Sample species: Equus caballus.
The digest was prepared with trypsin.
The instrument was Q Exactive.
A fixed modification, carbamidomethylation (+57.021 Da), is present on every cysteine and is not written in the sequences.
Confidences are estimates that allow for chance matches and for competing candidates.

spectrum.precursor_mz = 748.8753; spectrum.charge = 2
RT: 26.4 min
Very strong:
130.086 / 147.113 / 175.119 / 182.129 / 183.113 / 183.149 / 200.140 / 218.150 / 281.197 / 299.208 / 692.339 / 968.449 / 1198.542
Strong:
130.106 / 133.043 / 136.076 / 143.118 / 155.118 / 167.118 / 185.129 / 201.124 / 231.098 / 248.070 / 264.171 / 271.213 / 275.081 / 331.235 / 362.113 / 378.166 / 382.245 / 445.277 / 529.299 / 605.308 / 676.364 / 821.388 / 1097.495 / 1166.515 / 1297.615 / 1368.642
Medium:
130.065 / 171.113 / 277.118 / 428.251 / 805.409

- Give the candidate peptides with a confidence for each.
    KAVTEFESCNLAK (99%)

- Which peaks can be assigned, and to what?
  130.086	y1-NH3
133.043	immonium C(cam)
143.118	AV-CO internal
147.113	y1
171.113	AV internal
182.129	b2-H2O
183.113	b2-NH3
185.129	LA internal
200.140	b2
201.124	y2-NH3
218.150	y2
231.098	TE internal
248.070	SC internal
271.213	a3
275.081	CN internal
277.118	EF internal
281.197	b3-H2O
299.208	b3
331.235	y3
362.113	SCN internal
378.166	TEF internal
382.245	b4-H2O
428.251	y4-NH3
445.277	y4
529.299	b5
605.308	y5
676.364	b6
692.339	y6
805.409	b7
821.388	y7
968.449	y8
1097.495	y9
1166.515	b10
1198.542	y10
1297.615	y11
1368.642	y12

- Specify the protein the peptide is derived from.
  Transferrin (O97966), residues 25 to 37.

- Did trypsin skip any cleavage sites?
  1 (after K1).

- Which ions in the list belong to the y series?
  y1, y2, y3, y4, y5, y6, y7, y8, y9, y10, y11 and y12.

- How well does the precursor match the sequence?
  Compared with the calculated m/z (748.8743), the error amounts to +1.3 ppm.